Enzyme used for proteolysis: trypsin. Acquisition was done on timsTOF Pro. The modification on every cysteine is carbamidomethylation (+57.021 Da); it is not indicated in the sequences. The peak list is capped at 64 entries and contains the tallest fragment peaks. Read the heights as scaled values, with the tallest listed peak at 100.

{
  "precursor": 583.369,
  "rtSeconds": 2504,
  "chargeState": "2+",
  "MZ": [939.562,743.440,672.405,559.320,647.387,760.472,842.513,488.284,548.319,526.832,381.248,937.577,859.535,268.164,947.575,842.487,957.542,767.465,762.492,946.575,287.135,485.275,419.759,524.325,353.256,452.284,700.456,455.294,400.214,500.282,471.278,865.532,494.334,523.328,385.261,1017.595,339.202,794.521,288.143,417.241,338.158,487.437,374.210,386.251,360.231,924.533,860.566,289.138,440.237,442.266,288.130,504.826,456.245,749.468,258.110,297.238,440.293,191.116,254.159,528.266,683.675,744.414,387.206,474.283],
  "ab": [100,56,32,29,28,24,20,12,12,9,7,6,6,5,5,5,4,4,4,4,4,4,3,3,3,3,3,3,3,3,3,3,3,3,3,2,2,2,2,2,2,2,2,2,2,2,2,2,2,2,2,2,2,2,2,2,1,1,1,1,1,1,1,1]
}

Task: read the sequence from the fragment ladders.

A neutral mass of 1164.723 Da follows from the precursor at m/z 583.369 with charge 2+.

The y series goes from the C-terminus, and its starting value is water plus a proton (19.018):
y(n) 417.241: +398.223 = a stretch that the mass alone does not identify
y(n) 488.284: +71.043 = A
y(n) 559.320: +71.036 = A
y(n) 672.405: +113.085 = L/I
y(n) 743.440: +71.035 = A
y(n) 842.513: +99.073 = V
y(n) 939.562: +97.049 = P
MH+ - last y ion: 226.17 = tentatively L/I + L/I

Together the steps give {226.17}PVALAA{398.223}, with each open stretch written as its mass. Read L as L or I.

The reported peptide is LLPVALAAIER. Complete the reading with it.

226.17 Da is LL, whose residues add up to 226.168.
398.223 Da is IER, whose residues add up to 398.228.
The whole peptide comes to 1164.723 Da, against 1164.723 measured.

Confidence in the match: 99%
Peak assignments: 268.164 -> internal-PVA, 287.135 -> y2-NH3, 381.248 -> internal-LPVA, 417.241 -> y3, 452.284 -> internal-PVALA, 488.284 -> y4, 494.334 -> b5, 523.328 -> internal-PVALAA, 526.832 -> y10++, 559.320 -> y5, 672.405 -> y6, 743.440 -> y7, 842.513 -> y8, 939.562 -> y9
Looks chimeric with: FASVLVYIPR, 2+, precursor 582.84. Ions: 548.319 -> y4, 647.387 -> y5, 760.472 -> y6, 946.575 -> y8